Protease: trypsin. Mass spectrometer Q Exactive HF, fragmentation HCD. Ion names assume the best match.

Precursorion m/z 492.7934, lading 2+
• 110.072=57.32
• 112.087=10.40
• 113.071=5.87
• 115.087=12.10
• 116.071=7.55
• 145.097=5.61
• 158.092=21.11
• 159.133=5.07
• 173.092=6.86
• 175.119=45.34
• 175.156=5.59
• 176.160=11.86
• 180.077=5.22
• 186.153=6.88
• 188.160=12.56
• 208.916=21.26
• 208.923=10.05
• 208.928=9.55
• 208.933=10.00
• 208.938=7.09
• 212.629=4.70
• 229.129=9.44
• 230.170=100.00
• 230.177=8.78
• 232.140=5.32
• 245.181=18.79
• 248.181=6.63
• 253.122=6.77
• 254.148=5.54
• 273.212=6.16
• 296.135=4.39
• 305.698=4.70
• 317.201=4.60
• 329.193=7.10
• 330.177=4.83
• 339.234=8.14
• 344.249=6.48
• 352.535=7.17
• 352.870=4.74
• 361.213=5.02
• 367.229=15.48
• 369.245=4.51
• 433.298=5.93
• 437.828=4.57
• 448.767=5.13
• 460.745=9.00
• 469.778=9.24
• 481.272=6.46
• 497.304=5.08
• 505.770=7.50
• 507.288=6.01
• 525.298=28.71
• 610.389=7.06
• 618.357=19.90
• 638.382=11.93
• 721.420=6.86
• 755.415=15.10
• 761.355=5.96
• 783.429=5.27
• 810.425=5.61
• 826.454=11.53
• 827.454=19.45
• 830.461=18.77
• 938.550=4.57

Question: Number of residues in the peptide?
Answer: Peptide length = 7 residues.

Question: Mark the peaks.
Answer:
y1 +R 175.119
y6 618.357
b1 +(tmt)-H 367.229
b3 +GT 525.298
b4 +I 638.382
y1-NH3 158.092
y2-NH3 229.129
y3-H2O 329.193
y3-NH3 330.177
b3-H2O 507.288
b5-H2O 721.420
b5-H2O 2+ 361.213
a1 339.234
a3 497.304
a4 610.389
H immonium 110.072
R-NH3 immonium 112.087
tag ion 230.170

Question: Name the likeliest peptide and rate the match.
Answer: (tmt)-HGTITAR (strong)

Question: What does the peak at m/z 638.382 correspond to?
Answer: You are looking at b4 at m/z 638.382, which corresponds to the first 4 residues (HGTI), charge 1+.

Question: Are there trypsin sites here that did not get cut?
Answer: Zero.

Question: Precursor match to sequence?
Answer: Taking 492.7930 as the calculated m/z, the error equals +0.7 ppm.